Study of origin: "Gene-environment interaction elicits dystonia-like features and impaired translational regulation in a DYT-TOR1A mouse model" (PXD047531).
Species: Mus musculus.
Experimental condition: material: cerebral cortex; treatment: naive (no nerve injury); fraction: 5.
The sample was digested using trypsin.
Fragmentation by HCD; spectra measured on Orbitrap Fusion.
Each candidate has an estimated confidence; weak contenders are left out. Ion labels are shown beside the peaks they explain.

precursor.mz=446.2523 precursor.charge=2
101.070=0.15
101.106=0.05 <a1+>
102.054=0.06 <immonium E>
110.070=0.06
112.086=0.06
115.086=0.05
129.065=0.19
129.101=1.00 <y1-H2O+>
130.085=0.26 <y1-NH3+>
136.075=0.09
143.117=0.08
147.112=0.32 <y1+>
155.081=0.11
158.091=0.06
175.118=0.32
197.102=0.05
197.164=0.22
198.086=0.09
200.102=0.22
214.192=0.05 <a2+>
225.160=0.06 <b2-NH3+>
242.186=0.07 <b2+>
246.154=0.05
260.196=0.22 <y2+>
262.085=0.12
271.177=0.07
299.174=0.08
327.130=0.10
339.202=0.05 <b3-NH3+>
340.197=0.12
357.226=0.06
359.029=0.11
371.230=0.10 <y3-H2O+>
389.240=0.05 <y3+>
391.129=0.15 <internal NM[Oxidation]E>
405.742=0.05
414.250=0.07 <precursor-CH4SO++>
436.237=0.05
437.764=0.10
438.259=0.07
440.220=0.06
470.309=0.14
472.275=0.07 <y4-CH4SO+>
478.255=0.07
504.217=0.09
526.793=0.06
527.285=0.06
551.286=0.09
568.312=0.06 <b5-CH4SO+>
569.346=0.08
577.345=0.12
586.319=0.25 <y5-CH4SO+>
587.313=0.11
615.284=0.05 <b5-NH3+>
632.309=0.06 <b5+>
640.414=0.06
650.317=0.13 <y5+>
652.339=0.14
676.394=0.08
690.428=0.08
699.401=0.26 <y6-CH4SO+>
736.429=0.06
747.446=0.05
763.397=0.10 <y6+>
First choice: KINM[Oxidation]ELK (prob. 99%)
Elemental formula: C38H70N10O12S
Neutral mass: 890.490 Da
Residues whose order the peaks leave open: N3-M4